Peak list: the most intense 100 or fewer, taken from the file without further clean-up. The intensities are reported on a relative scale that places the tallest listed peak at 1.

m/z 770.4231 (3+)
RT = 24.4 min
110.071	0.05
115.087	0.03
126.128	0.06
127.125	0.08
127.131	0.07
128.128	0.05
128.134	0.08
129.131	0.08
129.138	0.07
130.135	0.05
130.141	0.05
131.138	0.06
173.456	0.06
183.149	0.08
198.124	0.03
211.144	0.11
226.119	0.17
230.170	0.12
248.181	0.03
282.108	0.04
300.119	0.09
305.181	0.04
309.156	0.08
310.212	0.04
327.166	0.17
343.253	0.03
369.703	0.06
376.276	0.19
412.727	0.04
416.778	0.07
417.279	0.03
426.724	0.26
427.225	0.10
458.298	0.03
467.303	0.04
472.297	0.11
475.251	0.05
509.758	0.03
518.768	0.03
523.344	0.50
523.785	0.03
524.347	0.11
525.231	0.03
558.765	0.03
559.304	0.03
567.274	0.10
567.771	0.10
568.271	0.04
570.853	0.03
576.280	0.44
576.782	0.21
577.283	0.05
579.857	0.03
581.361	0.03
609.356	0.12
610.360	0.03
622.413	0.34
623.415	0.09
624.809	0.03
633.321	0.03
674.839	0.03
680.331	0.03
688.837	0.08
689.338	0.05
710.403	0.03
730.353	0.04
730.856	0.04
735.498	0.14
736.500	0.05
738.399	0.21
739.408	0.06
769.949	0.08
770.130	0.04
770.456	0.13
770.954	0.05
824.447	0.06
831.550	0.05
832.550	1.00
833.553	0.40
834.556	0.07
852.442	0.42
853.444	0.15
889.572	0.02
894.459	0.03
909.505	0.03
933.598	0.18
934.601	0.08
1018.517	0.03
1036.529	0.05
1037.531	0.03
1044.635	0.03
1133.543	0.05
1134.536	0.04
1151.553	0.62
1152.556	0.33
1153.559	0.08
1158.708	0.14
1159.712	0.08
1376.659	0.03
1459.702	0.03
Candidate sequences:
1) (tmt)-LEHENPSDPQTPLVFK(tmt) - confident, 99%
Chemical formula: C99[13C]8H167N23[15N]2O31
Theoretical neutral mass: 2308.2469 Da
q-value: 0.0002
Protein match: Presequence protease, mitochondrial (PITRM1, Q5JRX3)
Taxon: Homo sapiens
Ions assigned: H immonium 110.071; reporter ion 126.128; reporter ion 127.125; reporter ion 127.131; reporter ion 128.128; reporter ion 128.134; reporter ion 129.131; reporter ion 129.138; reporter ion 130.135; reporter ion 130.141; reporter ion 131.138; internal-PL-CO 183.149; internal-PQ-CO 198.124; internal-PL 211.144; internal-PQ 226.119; intact tag 230.170; internal-PSD-H2O 282.108; internal-PSD 300.119; b3++ 305.181; internal-PQT-H2O 309.156; internal-PLV 310.212; internal-PQT 327.166; b1 343.253; b4++ 369.703; y1 376.276; y5++ 416.778; y5++ 13C 417.279; b5++ 426.724; b5++ 13C 427.225; y6-H2O++ 458.298; y6++ 467.303; b2 472.297; b6++ 475.251; b7-H2O++ 509.758; b7++ 518.768; y2 523.344; y2 13C 524.347; internal-PSDPQ 525.231; b8-H2O++ 567.274; b8-H2O++ 13C 567.771; b8-H2O++ 13C2 568.271; y8-H2O++ 570.853; b8++ 576.280; b8++ 13C 576.782; b8++ 13C2 577.283; y8++ 579.857; a3 581.361; b3 609.356; b3 13C 610.360; y3 622.413; y3 13C 623.415; b9++ 624.809; b10++ 688.837; b10++ 13C 689.338; a4 710.403; b11-H2O++ 730.353; b11-H2O++ 13C 730.856; y4 735.498; y4 13C 736.500; b4 738.399; b4 13C 739.408; a5 824.447; y5 832.550; y5 13C 833.553; y5 13C2 834.556; b5 852.442; b5 13C 853.444; y6 933.598; y6 13C 934.601; b7-H2O 1018.517; b7 1036.529; b7 13C 1037.531; y7-NH3 1044.635; b8-H2O 1133.543; b8 1151.553; b8 13C 1152.556; b8 13C2 1153.559; y8 1158.708; y8 13C 1159.712; b10 1376.659; b11-H2O 1459.702

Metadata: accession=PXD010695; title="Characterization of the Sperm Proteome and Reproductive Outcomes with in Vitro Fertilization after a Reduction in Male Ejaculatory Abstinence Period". The sample derives from Homo sapiens. Sample details: material: sperm from semen; clinical group: normal. The enzyme used for digestion was trypsin. Acquired on Orbitrap Fusion with HCD.